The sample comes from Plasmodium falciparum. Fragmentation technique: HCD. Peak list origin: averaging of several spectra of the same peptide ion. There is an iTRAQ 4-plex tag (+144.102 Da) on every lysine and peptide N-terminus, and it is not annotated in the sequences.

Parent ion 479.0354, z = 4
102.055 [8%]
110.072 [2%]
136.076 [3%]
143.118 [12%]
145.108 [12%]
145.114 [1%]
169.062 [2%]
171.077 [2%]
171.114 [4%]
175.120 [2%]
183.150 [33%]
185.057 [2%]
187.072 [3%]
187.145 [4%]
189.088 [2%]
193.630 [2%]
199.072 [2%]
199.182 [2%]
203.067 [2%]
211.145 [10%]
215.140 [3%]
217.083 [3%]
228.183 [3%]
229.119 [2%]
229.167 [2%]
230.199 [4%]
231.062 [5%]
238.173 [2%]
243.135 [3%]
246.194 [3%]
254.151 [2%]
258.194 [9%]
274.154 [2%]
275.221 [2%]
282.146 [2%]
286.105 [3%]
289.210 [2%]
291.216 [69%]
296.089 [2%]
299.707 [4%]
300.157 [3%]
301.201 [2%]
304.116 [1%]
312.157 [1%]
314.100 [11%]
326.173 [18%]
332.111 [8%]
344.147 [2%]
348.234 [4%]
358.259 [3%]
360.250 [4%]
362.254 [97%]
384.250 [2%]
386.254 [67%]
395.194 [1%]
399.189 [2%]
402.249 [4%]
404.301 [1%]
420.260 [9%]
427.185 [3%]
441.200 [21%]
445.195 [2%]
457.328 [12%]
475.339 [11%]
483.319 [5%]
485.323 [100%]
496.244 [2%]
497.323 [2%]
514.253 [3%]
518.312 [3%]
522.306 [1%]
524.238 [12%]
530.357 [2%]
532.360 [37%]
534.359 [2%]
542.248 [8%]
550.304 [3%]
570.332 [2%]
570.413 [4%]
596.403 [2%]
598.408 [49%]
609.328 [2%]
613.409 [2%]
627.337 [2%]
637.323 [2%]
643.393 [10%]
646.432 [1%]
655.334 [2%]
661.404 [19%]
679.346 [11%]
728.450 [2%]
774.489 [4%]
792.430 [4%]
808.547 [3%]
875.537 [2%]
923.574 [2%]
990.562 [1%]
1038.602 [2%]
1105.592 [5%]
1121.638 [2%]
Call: IQVLPIDDTIEGLAK
Probability correct: 99%
Modifications: only the fixed ones
Monoisotopic mass: 1912.1125 Da
Matched intensity: 83%
Order not shown by the fragments: P5-I6
Fragment matches:
* 291.216 = y1
* 362.254 = y2
* 475.339 = y3
* 238.173 = y3(2+)
* 532.360 = y4
* 661.404 = y5
* 774.489 = y6
* 875.537 = y7
* 990.562 = y8
* 1105.592 = y9
* 258.194 = b1
* 386.254 = b2
* 485.323 = b3
* 598.408 = b4
* 808.547 = b6
* 923.574 = b7
* 1038.602 = b8
* 643.393 = y5-H2O
* 1121.638 = b9-H2O
* 230.199 = a1
* 358.259 = a2
* 457.328 = a3
* 570.413 = a4
* 143.118 = int GL-CO
* 169.062 = int EG-H2O
* 171.114 = int GL
* 183.150 = int LP-CO
* 187.072 = int EG
* 187.145 = int TI-CO
* 189.088 = int DT-CO
* 199.072 = int DT-H2O
* 203.067 = int DD-CO
* 211.145 = int LP
* 215.140 = int TI
* 217.083 = int DT
* 229.119 = int ID
* 231.062 = int DD
* 243.135 = int IE
* 282.146 = int IEG-H2O
* 300.157 = int IEG
* 314.100 = int DDT-H2O
* 326.173 = int PID
* 332.111 = int DDT
* 344.147 = int IDD
* 441.200 = int PIDD
* 445.195 = int IDDT
* 542.248 = int PIDDT
* 655.334 = int PIDDTI
* 102.055 = imm(E)
* 145.108 = intact tag